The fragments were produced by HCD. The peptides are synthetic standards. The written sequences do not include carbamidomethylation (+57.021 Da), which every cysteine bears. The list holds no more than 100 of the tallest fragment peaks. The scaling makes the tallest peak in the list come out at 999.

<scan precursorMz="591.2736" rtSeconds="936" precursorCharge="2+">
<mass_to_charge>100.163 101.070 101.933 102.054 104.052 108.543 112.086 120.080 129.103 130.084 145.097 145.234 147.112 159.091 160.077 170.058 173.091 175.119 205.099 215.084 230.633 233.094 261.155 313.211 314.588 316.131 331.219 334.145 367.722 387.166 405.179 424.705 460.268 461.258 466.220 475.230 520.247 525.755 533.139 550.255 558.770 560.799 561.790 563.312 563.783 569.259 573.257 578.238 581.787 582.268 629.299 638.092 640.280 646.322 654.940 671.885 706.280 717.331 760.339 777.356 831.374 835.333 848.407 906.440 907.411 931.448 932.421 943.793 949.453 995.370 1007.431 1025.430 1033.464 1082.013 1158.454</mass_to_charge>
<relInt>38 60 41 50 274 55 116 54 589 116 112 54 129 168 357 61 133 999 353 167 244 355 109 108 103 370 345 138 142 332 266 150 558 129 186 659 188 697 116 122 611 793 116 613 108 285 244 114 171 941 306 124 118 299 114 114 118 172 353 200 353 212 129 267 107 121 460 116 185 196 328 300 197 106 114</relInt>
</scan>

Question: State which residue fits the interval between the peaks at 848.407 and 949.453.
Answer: The gap amounts to 101.046; the matching residue is threonine (T) at residue mass 101.048.

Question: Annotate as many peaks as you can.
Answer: 175.119 y1 +R; 331.219 y2 +R; 460.268 y3 +E; 646.322 y5 +AD; 777.356 y6 +M; 848.407 y7 +A; 424.705 y7^2; 949.453 y8 +T; 475.230 y8^2; 525.755 y9^2 +T; 233.094 b2 +MT; 334.145 b3 +T; 405.179 b4 +A; 1007.431 b9; 313.211 y2-H2O; 629.299 y5-NH3; 760.339 y6-NH3; 831.374 y7-NH3; 931.448 y8-H2O; 932.421 y8-NH3; 466.220 y8-H2O^2; 1033.464 y9-NH3; 215.084 b2-H2O; 316.131 b3-H2O; 387.166 b4-H2O; 205.099 a2; 582.268 parent-H2O^2; 145.097 int TA-CO; 173.091 int TA; 102.054 immonium E; 104.052 immonium M; 112.086 immonium R-NH3

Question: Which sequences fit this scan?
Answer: MTTAMADERR
Confidence: 99%

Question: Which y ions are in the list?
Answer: y1, y2, y3, y5, y6, y7, y8 and y9.

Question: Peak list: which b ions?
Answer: b2, b3, b4 and b9.